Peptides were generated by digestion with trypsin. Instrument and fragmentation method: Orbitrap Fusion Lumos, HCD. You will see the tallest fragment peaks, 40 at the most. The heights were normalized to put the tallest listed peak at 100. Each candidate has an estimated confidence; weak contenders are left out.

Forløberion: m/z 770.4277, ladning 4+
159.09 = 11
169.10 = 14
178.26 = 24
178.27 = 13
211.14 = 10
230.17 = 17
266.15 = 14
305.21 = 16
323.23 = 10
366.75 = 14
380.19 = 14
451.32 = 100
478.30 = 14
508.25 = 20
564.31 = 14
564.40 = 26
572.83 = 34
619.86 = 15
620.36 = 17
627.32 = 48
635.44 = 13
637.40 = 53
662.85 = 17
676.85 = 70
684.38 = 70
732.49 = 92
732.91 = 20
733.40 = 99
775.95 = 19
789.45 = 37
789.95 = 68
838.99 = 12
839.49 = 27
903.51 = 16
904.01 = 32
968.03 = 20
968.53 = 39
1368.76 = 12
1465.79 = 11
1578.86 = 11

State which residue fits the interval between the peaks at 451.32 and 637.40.
The residue matching the gap of 186.08 is tryptophan (W), residue mass 186.08.

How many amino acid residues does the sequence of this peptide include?
It has 17 residues.

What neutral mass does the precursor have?
3077.682 Da, which is the difference m/z − 1.00728 multiplied by 4.

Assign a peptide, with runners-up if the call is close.
#1 [TMTpro]-W[Dioxidation]K[TMTpro]PWEPLVEEPPANQWK[TMTpro]	85%
#2 [TMTpro]-WK[TMTpro]PW[Dioxidation]EPLVEEPPANQWK[TMTpro]	5%
Positional isomers that this scan does not fully resolve.

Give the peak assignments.
y1+: 451.32
b5++: 684.38
b7++ M+1: 789.95
y2+: 637.40
b10++ M+1: 968.53
b7++: 789.45
y7++: 572.83
b9++ M+1: 904.01
int(PPANQ): 508.25
b10++: 968.03
b6++: 732.91
b4++ M+1: 620.36
cleaved tag: 305.21
b9++: 903.51
b4++: 619.86
int(PPAN): 380.19
y7-NH3++: 564.31
int(PPA): 266.15
b2++: 478.30
b8++: 838.99
immonium W: 159.09

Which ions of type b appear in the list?
b2, b4, b5, b6, b7, b8, b9 and b10.

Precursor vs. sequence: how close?
Since the calculated m/z is 770.4272, the error works out to +0.7 ppm.